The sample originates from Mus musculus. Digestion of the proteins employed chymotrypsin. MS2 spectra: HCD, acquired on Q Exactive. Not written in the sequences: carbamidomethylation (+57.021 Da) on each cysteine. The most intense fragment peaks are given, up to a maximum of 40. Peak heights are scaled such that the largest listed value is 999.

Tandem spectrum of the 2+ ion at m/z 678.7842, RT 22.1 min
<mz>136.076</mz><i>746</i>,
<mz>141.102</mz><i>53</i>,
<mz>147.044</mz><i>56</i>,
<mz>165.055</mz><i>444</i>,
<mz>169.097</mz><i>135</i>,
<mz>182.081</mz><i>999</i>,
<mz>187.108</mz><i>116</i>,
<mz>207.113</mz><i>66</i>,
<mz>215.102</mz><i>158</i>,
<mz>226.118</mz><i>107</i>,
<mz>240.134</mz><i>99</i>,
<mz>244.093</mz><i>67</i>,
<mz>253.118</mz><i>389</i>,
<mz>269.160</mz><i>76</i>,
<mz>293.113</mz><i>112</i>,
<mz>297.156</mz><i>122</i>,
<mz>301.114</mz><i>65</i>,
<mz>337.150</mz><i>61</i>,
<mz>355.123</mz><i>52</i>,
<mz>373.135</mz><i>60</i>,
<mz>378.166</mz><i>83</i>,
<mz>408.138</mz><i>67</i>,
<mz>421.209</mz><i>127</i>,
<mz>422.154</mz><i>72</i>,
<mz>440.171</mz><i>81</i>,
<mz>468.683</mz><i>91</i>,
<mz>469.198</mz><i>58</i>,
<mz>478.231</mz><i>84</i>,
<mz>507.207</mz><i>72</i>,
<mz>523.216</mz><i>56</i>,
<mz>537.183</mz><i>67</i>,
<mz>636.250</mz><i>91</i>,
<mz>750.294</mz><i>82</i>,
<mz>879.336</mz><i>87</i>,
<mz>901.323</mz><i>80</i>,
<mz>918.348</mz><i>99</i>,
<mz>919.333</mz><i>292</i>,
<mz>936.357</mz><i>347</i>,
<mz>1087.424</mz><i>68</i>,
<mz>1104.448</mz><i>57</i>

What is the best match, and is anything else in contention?
VDYEENEGPAAY
Chance of being right: 0.99

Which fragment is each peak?
y1 at 182.081 | y2 at 253.118 | y4 at 421.209 | y5 at 478.231 | b2 at 215.102 | b3 at 378.166 | b4 at 507.207 | b5 at 636.250 | b6 at 750.294 | b7 at 879.336 | b8 at 936.357 | b10 at 1104.448 | b8-H2O at 918.348 | b8-NH3 at 919.333 | b10-NH3 at 1087.424 | a2 at 187.108 | int. PA-CO at 141.102 | int. PA at 169.097 | int. GPA at 226.118 | int. PAA at 240.134 | int. EN at 244.093 | int. YE at 293.113 | int. GPAA at 297.156 | int. NEG at 301.114 | int. EEN-H2O at 355.123 | int. EEN at 373.135 | int. DYE at 408.138 | int. YEE at 422.154 | int. DYEE at 537.183 | imm Y at 136.076

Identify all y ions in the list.
y1, y2, y4 and y5.